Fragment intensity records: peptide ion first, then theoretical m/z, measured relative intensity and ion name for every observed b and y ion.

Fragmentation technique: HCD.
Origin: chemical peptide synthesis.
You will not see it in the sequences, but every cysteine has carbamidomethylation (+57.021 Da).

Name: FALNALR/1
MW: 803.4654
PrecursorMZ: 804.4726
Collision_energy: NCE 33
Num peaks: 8
175.119 100 y1
219.113 25 b2
288.203 8 y2
332.197 18 b3
359.240 12 y3
446.240 20 b4
517.277 45 b5
630.361 9 b6

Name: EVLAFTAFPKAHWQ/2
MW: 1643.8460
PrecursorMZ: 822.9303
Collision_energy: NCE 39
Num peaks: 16
147.076 6 y1
229.118 100 b2
333.156 6 y2
342.202 35 b3
413.239 9 b4
470.215 22 y3
541.252 8 y4
560.308 1 b5
661.356 2 b6
669.347 4 y5
766.399 32 y6
913.468 8 y7
984.505 4 y8
1085.553 5 y9
1232.621 3 y10
1303.658 3 y11

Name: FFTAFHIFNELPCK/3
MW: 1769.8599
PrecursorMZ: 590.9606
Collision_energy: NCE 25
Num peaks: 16
147.113 1 y1
295.144 17 b2
307.143 1 y2
396.192 2 b3
404.196 18 y3
517.280 4 y4
579.292 9 y9^2
646.323 2 y5
652.826 7 y10^2
688.345 9 y11^2
738.869 100 y12^2
751.356 1 b6
760.366 5 y6
812.403 20 y13^2
907.434 8 y7
1020.518 3 y8

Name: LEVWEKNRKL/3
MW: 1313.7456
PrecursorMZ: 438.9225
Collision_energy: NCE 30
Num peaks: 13
243.134 28 b2
260.197 2 y2
329.722 4 y5^2
394.243 7 y6^2
416.298 2 y3
487.283 61 y7^2
530.341 13 y4
536.817 100 y8^2
592.333 35 b9^2
601.338 89 y9^2
658.436 16 y5
787.478 23 y6
973.558 8 y7

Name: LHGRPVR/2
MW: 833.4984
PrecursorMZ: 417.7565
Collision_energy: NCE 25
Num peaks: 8
175.119 100 y1
251.150 68 b2
292.685 12 y5^2
361.214 62 y6^2
371.240 30 y3
464.273 26 b4
584.363 40 y5
660.394 82 b6

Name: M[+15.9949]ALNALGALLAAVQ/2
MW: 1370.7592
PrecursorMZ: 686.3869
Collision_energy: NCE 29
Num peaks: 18
147.076 100 y1
219.080 6 b2
246.145 50 y2
317.182 7 y3
332.164 8 b3
388.219 6 y4
446.207 4 b4
501.303 4 y5
517.244 10 b5
614.387 2 y6
630.328 6 b6
687.349 3 b7
758.387 17 b8
871.471 30 b9
984.555 9 b10
1055.592 9 b11
1126.629 9 b12
1225.697 1 b13